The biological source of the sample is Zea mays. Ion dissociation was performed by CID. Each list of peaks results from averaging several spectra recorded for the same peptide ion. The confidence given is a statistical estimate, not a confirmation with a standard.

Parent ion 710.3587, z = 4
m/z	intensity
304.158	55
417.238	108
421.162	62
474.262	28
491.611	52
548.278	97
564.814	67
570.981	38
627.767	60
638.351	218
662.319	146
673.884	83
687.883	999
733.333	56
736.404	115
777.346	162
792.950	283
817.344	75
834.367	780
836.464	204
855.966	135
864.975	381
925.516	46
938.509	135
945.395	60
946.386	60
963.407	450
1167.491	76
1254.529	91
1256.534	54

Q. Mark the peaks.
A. 304.158 y2 | 417.238 y3 | 421.162 internal-SGFE | 548.278 y4 | 564.814 b10(2+) | 627.767 y11(2+) | 638.351 b11(2+) | 662.319 y5 | 687.883 b12(2+) | 736.404 b13(2+) | 777.346 y6 | 792.950 b14(2+) | 817.344 y7-17 | 834.367 y7 | 836.464 b15(2+) | 855.966 b16-18(2+) | 864.975 b16(2+) | 938.509 b17(2+) | 945.395 y8-18 | 946.386 y8-17 | 963.407 y8 | 1167.491 y10 | 1254.529 y11

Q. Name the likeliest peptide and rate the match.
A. [+42.0106]-KVGYNPDKIAFVPISGFEGDNMIER (0.85) / KVGYNPDK[+42.0106]IAFVPISGFEGDNMIER (0.10)
These differ only in where the modification sits.

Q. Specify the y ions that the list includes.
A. y2, y3, y4, y5, y6, y7, y8, y10 and y11.

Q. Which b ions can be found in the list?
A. b10, b11, b12, b13, b14, b15, b16 and b17.

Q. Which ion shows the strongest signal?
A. The peak at m/z 687.883 is b12(2+): the first 12 residues (KVGYNPDKIAFV), charge 2+.

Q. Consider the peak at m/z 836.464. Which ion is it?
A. The ion observed at m/z 836.464 is b15(2+). It represents the first 15 residues (KVGYNPDKIAFVPIS), charge 2+.